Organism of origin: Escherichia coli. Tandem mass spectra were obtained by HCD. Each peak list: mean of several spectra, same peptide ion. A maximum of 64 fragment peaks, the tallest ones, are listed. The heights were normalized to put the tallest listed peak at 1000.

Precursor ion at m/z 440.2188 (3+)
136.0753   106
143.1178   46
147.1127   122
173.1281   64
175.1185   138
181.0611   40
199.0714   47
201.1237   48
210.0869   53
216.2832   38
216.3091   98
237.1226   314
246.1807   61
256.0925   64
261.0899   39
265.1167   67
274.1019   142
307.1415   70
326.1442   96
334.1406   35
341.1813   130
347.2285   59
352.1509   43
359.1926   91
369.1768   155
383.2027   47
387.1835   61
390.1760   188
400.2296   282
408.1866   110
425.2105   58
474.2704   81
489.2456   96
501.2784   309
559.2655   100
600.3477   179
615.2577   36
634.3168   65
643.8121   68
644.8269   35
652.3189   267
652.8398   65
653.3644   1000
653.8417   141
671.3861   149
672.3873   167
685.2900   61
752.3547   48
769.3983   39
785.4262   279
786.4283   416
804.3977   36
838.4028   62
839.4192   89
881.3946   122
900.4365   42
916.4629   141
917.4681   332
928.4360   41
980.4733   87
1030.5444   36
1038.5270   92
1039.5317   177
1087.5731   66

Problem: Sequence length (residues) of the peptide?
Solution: Residues: 12.

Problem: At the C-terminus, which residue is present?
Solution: R (arginine).

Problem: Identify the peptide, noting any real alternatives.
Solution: ESGLM[Oxidation]NAVTPQR (99%)

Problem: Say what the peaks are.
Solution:
y1	175.1185
b2-H2O	199.0714
b3-H2O	256.0925
b3	274.1019
a4	359.1926
b4-H2O	369.1768
y3-NH3	383.2027
b4	387.1835
y3	400.2296
y4	501.2784
y5	600.3477
y6-H2O	653.3644
y6	671.3861
y7	785.4262

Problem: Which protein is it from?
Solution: Sulfite reductase [NADPH] hemoprotein beta-component (cysI, P17846), residues 417 to 428.

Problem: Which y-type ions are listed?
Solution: y1, y3, y4, y5, y6 and y7.

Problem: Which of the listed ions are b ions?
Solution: b3 and b4.

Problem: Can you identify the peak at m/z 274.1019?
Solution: The peak at m/z 274.1019 is assigned to b3, which represents the first 3 residues (ESG), charge 1+.